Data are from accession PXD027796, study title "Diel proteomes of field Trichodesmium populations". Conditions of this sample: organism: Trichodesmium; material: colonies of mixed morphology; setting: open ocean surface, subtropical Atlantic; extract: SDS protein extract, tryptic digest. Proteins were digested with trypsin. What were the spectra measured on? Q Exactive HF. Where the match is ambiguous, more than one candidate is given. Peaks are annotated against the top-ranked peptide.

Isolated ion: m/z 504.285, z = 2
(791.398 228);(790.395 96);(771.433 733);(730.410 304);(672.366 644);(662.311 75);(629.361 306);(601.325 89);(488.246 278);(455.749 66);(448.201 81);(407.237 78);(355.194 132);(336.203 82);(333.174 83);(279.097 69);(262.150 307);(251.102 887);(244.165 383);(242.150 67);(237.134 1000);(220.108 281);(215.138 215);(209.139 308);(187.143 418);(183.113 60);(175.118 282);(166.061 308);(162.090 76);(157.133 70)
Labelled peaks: y(1) (175.118), a(2) (209.139), b(2) (237.134), y(2) (262.150), b(3) (336.203), b(4) (407.237), y(4) (488.246), y(5) (601.325), y(6) (672.366), y(7) (771.433)
Putative peptide: VHVAIPESR
Certainty: 99%
Modified residues: none; Share of listed intensity explained: 47%; Precursor neutral mass: 1006.555 Da; Peptide ends: one end was not made by the enzyme